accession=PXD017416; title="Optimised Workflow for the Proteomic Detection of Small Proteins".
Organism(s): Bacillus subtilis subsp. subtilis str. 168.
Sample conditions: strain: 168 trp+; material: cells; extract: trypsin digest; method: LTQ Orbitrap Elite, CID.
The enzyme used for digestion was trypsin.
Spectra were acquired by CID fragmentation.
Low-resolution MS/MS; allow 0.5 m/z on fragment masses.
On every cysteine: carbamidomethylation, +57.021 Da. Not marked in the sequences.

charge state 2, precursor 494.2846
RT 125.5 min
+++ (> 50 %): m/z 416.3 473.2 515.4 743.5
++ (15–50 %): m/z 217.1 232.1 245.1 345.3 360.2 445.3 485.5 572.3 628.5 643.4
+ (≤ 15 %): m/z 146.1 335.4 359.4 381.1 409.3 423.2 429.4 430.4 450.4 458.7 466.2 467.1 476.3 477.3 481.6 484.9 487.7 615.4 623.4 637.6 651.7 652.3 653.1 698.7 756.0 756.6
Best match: (+26)-AFDIVAIGR
Estimated confidence: 90%
Theoretical neutral mass: 986.5549 Da; Error: -0.3 ppm; Share of listed intensity explained: 81%; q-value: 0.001; From protein: 5-dehydro-2-deoxygluconokinase (iolC, P42414); Protein's organism: Bacillus subtilis; Neutral mass: 986.555 Da; Residues the ladder does not order: A1-F2, G8-R9
Peak annotations:
ion	m/z
y7	743.5
y5	515.4
y4	416.3
b4	473.2
b5	572.3
b3	360.2
b6	643.4
a2	217.1
y6	628.5
a4	445.3
b2	245.1
y3	345.3
y2	232.1
p-H2O^2	485.5
b7	756.6
a6	615.4